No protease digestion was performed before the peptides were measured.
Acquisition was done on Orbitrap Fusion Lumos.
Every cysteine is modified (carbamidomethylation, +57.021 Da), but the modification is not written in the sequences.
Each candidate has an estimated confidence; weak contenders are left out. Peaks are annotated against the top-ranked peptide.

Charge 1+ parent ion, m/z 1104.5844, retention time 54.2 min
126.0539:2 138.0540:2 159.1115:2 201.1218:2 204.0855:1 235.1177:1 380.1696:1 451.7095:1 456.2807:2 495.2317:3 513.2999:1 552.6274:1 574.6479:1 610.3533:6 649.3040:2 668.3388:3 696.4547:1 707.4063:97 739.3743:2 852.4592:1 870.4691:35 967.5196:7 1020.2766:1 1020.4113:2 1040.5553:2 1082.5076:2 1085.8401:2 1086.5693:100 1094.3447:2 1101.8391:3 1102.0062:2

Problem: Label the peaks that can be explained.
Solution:
* 456.28 = y5
* 513.30 = y6
* 610.35 = y7
* 707.41 = y8
* 870.47 = y9
* 967.52 = y10
* 235.12 = b2
* 495.23 = b4
* 649.30 = b6
* 1086.57 = precursor-H2O

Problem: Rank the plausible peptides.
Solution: HPYPPGPGVAL (confident)

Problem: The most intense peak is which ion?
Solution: At m/z 1086.5693 the ion is precursor-H2O, which denotes the whole peptide after loss of water.

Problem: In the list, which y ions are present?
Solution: y5, y6, y7, y8, y9 and y10.

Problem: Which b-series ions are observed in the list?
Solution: b2, b4 and b6.